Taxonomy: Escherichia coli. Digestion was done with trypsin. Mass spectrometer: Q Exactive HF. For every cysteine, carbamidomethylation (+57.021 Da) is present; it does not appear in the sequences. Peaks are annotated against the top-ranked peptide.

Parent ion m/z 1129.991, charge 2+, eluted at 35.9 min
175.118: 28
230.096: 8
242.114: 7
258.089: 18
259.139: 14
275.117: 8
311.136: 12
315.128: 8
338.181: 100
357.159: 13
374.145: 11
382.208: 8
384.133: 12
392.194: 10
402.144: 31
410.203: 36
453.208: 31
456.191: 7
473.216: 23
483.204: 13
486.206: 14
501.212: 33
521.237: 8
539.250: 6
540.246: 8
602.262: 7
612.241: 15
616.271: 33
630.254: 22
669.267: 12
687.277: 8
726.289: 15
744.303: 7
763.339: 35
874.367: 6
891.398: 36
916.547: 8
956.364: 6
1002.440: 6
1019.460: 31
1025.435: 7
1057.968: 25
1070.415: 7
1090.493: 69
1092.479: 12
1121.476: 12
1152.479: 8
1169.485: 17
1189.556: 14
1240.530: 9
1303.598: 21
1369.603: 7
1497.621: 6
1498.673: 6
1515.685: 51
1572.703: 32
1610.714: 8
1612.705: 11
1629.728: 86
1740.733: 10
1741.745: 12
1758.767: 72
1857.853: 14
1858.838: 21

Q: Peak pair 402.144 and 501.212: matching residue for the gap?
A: The step is 99.068; valine (V) has residue mass 99.068 and matches it.

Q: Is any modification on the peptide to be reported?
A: No, none to report.

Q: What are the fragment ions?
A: y1 +R at 175.118; y2 +Y at 338.181; y3 +D at 453.208; y4 +Y at 616.271; y5 +F at 763.339; y6 +Q at 891.398; y7 +Q at 1019.460; y8 +A at 1090.493; y9 +V at 1189.556; y10 +N at 1303.598; y12 +PD at 1515.685; y13 +G at 1572.703; y14 +G at 1629.728; y15 +E at 1758.767; y16 +V at 1857.853; y18++ +PC at 1057.968; b3 +SGP at 242.114; b4 +C at 402.144; b5 +V at 501.212; b6 +E at 630.254; b7 +G at 687.277; b8 +G at 744.303; b11 +PDN at 1070.415; b12 +V at 1169.485; b13 +A at 1240.530; y6-NH3 at 874.367; y7-NH3 at 1002.440; y14-NH3 at 1612.705; y15-NH3 at 1741.745; b4-H2O at 384.133; b5-H2O at 483.204; b6-H2O at 612.241; b7-H2O at 669.267; b8-H2O at 726.289; a4 at 374.145; a5 at 473.216; a6 at 602.262; parent-NH3++ at 1121.476; int(PC-CO) at 230.096; int(PC) at 258.089; int(FY) at 311.136; int(PCV) at 357.159

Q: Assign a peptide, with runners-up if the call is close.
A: SGPCVEGGPDNVAQQFYDYR 0.99